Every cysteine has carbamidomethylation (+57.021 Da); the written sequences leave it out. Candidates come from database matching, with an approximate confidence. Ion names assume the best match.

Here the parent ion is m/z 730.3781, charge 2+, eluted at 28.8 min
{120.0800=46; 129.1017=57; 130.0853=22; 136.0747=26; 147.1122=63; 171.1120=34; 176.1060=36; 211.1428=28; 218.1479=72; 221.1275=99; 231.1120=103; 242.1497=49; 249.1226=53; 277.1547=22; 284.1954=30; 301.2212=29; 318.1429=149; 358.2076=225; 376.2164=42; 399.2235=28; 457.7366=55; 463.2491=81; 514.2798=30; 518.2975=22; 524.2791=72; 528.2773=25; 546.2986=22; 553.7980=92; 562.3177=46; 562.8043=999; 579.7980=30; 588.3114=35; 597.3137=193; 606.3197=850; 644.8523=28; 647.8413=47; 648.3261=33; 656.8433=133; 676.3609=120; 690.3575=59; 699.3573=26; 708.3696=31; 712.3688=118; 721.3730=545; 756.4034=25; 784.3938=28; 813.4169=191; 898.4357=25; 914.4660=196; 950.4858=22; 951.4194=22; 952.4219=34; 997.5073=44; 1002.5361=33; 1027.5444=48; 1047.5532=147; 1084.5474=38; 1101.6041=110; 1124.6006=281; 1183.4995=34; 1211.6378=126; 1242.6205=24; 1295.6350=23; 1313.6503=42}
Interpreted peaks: 147.11 y1 +K | 218.15 y2 +A | 376.22 y4 +GT | 463.25 y5 +S | 562.32 y6 +V | 676.36 y7 +N | 813.42 y8 +H | 914.47 y9 +T | 457.74 y9(2+) | 1027.54 y10 +L | 514.28 y10(2+) | 1124.60 y11 +P | 562.80 y11(2+) | 1211.64 y12 +S | 606.32 y12(2+) | 656.84 y13(2+) +T | 249.12 b2 +FT | 784.39 b7 | 898.44 b8 +N | 997.51 b9 +V | 1084.55 b10 +S | 1313.65 b13 +GTA | 129.10 y1-H2O | 130.09 y1-NH3 | 358.21 y4-H2O | 553.80 y11-H2O(2+) | 597.31 y12-H2O(2+) | 647.84 y13-H2O(2+) | 231.11 b2-H2O | 318.14 b3-H2O | 528.28 b5-H2O | 1295.64 b13-H2O | 648.33 b13-H2O(2+) | 221.13 a2 | 756.40 a7 | 721.37 parent-H2O(2+) | 211.14 internal PL | 399.22 internal TSPL | 120.08 immonium F
First choice: FTSPLTHNVSGTAK (99%)
Chemical formula: C64H102N18O21
Calculated mass: 1458.7467 Da
Precursor error: -3.5 ppm
Matched intensity: 83%
Neutral mass: 1458.742 Da

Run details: Sample details: run type: standard. Dissociation method: HCD. Sample: chemically synthesised peptides.